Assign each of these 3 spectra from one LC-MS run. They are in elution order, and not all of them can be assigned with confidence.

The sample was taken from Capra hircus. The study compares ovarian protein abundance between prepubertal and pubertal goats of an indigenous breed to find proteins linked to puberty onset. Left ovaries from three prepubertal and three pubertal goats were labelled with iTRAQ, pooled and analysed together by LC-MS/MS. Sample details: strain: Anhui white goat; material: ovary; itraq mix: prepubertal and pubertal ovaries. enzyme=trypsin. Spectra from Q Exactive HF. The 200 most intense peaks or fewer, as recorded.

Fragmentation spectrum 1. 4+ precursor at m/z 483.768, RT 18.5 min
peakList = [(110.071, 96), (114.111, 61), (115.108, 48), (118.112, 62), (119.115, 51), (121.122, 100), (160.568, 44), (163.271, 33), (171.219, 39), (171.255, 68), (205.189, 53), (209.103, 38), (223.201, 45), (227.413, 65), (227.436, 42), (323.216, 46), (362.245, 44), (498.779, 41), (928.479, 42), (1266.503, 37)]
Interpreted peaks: no assignments
Proposed peptide: none found
Neutral mass: 1931.043 Da

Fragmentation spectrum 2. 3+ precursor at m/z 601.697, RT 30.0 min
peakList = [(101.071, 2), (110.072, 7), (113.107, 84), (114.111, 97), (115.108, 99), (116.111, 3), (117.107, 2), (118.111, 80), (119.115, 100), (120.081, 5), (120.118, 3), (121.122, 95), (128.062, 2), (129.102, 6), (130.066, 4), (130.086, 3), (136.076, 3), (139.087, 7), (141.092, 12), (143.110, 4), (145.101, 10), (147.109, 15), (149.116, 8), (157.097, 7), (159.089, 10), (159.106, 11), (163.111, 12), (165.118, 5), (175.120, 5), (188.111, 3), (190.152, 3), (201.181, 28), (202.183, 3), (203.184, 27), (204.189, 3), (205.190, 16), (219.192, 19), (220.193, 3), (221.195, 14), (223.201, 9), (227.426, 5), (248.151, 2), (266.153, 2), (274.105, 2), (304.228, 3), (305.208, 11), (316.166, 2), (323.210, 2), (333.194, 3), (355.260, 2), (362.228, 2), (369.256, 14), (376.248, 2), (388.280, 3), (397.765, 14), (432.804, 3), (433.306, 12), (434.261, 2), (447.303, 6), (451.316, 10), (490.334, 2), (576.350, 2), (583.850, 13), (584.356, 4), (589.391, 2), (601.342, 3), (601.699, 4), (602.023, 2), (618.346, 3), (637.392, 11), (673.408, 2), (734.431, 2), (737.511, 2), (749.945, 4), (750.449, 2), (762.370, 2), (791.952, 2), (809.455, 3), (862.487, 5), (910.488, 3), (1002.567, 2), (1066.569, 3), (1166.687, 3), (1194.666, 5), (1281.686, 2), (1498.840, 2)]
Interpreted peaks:
  451.316 y1 +K(itraq8)
  637.392 y2 +W
  809.455 y4 +GD
  910.488 y5 +T
  1066.569 y7 +GV
  737.511 b1 +(itraq8)-K(itraq8)
  369.256 b1++
  397.765 b2++ +G
  447.303 b3++ +V
  1166.687 b6 +TGD
  583.850 b6++
  433.306 y1-H2O
  601.699 precursor+++
  159.089 imm W
  113.107 tag reporter
  114.111 tag reporter
  115.108 tag reporter
  116.111 tag reporter
  117.107 tag reporter
  118.111 tag reporter
  119.115 tag reporter
  120.118 tag reporter
  121.122 tag reporter
  584.356 b6++ 13C
Proposed peptide: (itraq8)-K(itraq8)GVTGDWK(itraq8) (prob. 75%)
Neutral mass: 1802.069 Da

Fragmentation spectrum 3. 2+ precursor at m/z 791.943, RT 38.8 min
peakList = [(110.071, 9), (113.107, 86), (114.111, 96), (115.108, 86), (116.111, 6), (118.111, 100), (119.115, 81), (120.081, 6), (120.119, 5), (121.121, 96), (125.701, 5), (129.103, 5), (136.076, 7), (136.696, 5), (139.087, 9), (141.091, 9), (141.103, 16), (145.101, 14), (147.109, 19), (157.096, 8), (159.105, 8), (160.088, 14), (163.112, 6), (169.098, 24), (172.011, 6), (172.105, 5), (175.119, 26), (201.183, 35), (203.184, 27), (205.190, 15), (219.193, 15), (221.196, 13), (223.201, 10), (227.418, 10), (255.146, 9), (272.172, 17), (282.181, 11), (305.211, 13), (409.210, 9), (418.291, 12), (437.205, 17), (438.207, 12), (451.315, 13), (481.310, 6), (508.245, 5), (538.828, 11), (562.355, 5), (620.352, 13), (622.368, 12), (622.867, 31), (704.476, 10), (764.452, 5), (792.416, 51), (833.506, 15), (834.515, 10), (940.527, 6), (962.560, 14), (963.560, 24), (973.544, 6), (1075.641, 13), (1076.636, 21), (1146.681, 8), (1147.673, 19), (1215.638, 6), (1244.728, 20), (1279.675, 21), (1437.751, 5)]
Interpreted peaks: no assignments
Proposed peptide: unknown
Neutral mass: 1581.871 Da